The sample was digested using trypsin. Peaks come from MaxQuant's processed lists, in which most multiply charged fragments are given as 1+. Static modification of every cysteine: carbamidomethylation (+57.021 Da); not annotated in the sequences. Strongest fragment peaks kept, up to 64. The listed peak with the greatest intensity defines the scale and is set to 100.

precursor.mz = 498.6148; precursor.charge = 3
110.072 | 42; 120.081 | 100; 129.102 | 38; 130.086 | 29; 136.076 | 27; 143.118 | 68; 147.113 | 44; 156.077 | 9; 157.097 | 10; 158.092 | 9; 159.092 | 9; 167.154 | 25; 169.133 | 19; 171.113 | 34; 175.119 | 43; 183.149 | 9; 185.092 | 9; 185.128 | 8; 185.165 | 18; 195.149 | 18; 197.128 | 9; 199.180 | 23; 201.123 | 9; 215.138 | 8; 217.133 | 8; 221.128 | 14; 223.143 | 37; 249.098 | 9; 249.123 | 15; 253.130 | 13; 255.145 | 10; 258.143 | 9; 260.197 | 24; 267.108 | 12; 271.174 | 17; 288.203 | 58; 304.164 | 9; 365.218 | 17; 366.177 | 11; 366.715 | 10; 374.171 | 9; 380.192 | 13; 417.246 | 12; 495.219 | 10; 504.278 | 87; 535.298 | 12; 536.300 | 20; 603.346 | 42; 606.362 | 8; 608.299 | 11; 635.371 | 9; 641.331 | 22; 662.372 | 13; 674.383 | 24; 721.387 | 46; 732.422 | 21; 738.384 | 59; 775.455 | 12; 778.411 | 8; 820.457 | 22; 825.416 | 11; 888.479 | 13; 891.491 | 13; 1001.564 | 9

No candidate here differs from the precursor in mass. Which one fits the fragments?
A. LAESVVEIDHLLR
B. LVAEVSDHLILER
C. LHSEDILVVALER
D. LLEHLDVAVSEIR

LLEHLDVAVSEIR, option D. Compare the matched b and y ions: 3 for A, 4 for B, 3 for C and 12 for D.

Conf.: 99%
Annotation: 110.072 imm(H); 158.092 y1-17; 175.119 y1; 199.180 a2; 258.143 AVS internal; 271.174 y2-17; 288.203 y2; 366.177 HLD internal; 380.192 LEH internal; 417.246 y3; 495.219 EHLD internal; 504.278 y4; 603.346 y5; 606.362 b5; 674.383 y6; 721.387 b6; 820.457 b7; 888.479 y8; 891.491 b8; 1001.564 y9